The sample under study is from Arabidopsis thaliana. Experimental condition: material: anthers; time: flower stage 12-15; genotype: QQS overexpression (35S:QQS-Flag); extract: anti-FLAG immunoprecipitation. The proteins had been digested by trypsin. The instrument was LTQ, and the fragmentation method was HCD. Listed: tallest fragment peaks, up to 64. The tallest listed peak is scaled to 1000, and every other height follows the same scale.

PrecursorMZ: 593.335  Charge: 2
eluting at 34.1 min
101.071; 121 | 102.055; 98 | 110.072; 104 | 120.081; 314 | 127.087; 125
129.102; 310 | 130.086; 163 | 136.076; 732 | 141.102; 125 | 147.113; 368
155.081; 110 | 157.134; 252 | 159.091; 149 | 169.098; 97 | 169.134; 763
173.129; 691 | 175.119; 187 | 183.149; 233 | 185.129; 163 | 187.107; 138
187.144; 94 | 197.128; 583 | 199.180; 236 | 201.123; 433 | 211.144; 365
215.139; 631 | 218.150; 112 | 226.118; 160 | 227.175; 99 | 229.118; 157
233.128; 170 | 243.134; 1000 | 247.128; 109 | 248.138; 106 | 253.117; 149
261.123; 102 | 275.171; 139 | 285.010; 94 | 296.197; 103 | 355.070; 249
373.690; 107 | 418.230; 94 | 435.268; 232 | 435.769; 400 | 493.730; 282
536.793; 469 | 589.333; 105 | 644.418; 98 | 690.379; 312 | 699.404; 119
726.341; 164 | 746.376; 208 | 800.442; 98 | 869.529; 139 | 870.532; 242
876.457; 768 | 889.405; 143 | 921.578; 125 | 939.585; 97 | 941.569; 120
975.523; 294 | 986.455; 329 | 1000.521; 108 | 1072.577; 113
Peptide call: IPVWTNSIGAK - 0.99
PTMs: none | Molecular formula: C55H88N14O15 | Theoretical neutral mass: 1184.6554 Da | Share of listed intensity explained: 28% | Backbone bonds with an ion: 8 of 10 | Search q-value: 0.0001 | Order not fixed by the main ion series: N6-I8
Fragment annotation: y1-H2O+ 129.102, y1-NH3+ 130.086, y1+ 147.113, immonium W 159.091, a2+ 183.149, y2-NH3+ 201.123, b2+ 211.144, y2+ 218.150, y3+ 275.171, y10++ 536.793, y6+ 589.333, y7+ 690.379, y8+ 876.457, y9+ 975.523, y10+ 1072.577